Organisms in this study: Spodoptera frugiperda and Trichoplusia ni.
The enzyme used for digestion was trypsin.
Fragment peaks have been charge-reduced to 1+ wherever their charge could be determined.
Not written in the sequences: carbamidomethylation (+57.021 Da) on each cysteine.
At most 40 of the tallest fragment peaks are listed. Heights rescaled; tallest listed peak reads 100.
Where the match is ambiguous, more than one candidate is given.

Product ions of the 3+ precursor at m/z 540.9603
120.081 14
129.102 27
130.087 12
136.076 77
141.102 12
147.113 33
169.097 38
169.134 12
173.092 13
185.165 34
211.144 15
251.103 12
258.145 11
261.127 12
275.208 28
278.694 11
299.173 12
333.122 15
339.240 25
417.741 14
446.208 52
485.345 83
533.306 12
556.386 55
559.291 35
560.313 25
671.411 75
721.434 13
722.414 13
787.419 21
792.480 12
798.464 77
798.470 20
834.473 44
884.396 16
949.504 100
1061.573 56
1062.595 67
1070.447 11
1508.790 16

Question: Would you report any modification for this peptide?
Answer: Yes, the following: oxidation on M4.

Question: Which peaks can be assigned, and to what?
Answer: y1 = 147.113 | y2 = 275.208 | y4 = 485.345 | y5 = 556.386 | y5 2+ = 278.694 | y6 = 671.411 | y7 = 834.473 | y7 2+ = 417.741 | y8 = 949.504 | y9 = 1062.595 | b3 = 299.173 | b4 = 446.208 | b5 = 559.291 | y1-H2O = 129.102 | y1-NH3 = 130.087 | internal AP-CO = 141.102 | internal AP = 169.097 | internal PL = 211.144 | internal M[Oxidation]I = 261.127 | internal GQM[Oxidation] = 333.122 | internal PLK = 339.240 | Imm-Y = 136.076

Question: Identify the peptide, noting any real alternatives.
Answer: LGQM[Oxidation]ILDYDAPLKK
Certainty: very strong

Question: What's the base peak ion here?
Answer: The signal at m/z 949.504 is annotated y8: the last 8 residues (DYDAPLKK), charge 1+.

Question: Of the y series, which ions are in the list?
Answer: y1, y2, y4, y5, y6, y7, y8 and y9.

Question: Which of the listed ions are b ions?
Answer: b3, b4 and b5.